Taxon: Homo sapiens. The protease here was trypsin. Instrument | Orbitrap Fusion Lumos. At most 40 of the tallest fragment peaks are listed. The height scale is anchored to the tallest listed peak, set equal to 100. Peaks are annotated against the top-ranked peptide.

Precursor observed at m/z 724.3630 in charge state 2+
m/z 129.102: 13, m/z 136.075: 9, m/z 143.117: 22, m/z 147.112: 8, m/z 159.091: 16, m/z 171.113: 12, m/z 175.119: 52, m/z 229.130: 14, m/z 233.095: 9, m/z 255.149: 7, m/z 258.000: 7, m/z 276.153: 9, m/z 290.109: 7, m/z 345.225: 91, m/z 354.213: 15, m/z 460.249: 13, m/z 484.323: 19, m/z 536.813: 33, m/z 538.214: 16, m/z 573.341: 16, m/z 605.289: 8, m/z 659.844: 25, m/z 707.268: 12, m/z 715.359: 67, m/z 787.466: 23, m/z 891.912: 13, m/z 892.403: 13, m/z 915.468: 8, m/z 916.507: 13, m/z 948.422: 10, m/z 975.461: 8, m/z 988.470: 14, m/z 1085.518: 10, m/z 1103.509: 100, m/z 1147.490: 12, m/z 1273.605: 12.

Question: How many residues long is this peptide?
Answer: It has 12 residues.

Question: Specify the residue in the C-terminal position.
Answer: R = arginine.

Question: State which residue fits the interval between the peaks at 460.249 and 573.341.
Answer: A gap of 113.092 fits leucine or isoleucine (L/I), residue mass 113.084.

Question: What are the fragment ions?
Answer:
* 175.119 = y1 +R
* 345.225 = y3 +VA
* 460.249 = y4 +D
* 573.341 = y5 +I
* 787.466 = y7 +TL
* 916.507 = y8 +E
* 536.813 = y9^2 +R
* 659.844 = y11^2 +MD
* 988.470 = b8
* 1103.509 = b9 +D
* 1273.605 = b11 +VA
* 229.130 = y2-17
* 233.095 = a2
* 715.359 = prec-18^2
* 143.117 = int. VA-28
* 171.113 = int. VA

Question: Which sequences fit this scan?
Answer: EMDRETLIDVAR
Est. probability: 0.99
Alternatives: none

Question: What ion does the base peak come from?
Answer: m/z 1103.509 is due to b9, that is, the first 9 residues (EMDRETLID), charge 1+.

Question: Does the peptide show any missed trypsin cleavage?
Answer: 1 found, after R4.

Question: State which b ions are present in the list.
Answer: b8, b9 and b11.